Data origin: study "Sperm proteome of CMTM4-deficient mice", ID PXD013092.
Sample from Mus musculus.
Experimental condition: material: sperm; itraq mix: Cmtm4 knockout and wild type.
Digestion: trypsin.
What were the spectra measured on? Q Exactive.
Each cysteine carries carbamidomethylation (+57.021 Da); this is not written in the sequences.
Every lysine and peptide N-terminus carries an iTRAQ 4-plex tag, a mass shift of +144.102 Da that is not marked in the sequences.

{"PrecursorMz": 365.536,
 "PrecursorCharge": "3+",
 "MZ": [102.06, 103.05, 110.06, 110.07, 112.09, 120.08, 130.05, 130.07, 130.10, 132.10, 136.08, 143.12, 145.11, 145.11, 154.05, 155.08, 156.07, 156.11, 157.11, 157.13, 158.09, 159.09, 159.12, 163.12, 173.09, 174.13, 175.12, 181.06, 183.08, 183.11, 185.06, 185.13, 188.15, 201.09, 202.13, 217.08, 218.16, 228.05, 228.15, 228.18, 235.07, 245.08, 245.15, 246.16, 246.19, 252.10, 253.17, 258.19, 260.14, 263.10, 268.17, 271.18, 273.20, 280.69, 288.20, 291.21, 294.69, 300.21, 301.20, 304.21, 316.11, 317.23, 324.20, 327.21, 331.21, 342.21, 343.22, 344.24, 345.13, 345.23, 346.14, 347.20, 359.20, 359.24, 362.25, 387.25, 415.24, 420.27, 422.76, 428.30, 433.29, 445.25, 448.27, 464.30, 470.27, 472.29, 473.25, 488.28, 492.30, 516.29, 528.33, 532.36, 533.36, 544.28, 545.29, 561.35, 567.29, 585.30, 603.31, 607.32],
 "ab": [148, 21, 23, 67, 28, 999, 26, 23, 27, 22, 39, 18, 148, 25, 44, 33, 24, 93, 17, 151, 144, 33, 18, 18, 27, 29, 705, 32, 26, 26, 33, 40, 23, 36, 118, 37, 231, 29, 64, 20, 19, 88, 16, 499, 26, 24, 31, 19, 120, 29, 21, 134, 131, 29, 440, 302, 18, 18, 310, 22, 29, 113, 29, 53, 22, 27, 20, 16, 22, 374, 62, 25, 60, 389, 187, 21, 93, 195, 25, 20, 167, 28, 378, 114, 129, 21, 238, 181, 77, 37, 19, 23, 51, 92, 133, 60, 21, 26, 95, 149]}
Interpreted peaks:
m/z 175.12: y1 +R
m/z 288.20: y2 +I
m/z 359.24: y3 +A
m/z 488.28: y4 +E
m/z 603.31: y5 +D
m/z 246.16: b1 +T
m/z 345.23: b2 +V
m/z 492.30: b3 +F
m/z 607.32: b4 +D
m/z 157.11: y1-H2O
m/z 158.09: y1-NH3
m/z 271.18: y2-NH3
m/z 342.21: y3-NH3
m/z 470.27: y4-H2O
m/z 585.30: y5-H2O
m/z 327.21: b2-H2O
m/z 218.16: a1
m/z 317.23: a2
m/z 464.30: a3
m/z 157.13: int AI-CO
m/z 173.09: int EA-CO
m/z 183.08: int EA-H2O
m/z 185.13: int AI
m/z 201.09: int EA
m/z 217.08: int DE-CO
m/z 245.08: int DE
m/z 263.10: int FD
m/z 316.11: int DEA
m/z 102.06: imm E
m/z 112.09: imm R-NH3
m/z 120.08: imm F
m/z 145.11: intact tag
Rank 1: TVFDEAIR
Reliability: high, 99%
Modifications: only the fixed ones
Chemical formula: C46[13C]3H79N12[15N]O15
Share of listed intensity explained: 58%
Cleavages seen: 7 of 7
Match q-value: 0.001
Observed mass: 1093.586 Da
Residues whose order the peaks leave open: none